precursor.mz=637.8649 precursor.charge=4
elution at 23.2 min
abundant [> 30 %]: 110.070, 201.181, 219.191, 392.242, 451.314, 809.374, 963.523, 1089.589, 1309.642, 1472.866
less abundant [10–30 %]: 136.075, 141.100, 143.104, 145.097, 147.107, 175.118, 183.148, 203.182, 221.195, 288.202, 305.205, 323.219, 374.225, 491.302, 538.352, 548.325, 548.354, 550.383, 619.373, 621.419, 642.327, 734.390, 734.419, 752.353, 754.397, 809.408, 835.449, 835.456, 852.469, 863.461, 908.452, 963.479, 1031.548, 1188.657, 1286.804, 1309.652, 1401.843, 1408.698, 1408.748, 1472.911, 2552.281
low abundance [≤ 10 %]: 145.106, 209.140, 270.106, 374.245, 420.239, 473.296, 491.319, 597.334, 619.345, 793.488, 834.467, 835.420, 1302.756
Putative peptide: [iTRAQ8plex]-SVGADTQIADGERLPLAVK[iTRAQ8plex], probability 0.99
Mods: an iTRAQ 8-plex tag on the N-terminus and an iTRAQ 8-plex tag on K19; Explained intensity: 29%; Precursor neutral mass: 2547.430 Da
Annotated peaks:
  392.242 b1
  451.314 y1
  473.296 b2-H2O
  491.319 b2
  548.325 b3
  550.383 y2
  619.373 b4
  621.419 y3
  734.390 b5
  793.488 y12++
  835.449 b6
  963.523 b7
  1286.804 y9
  1401.843 y10
  1472.866 y11

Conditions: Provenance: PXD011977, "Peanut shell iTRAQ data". The sample is from Arachis hypogaea. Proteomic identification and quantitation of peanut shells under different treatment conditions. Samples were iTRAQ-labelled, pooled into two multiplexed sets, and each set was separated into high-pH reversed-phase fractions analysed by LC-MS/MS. Protease: trypsin. The instrument in this experiment was TripleTOF 5600.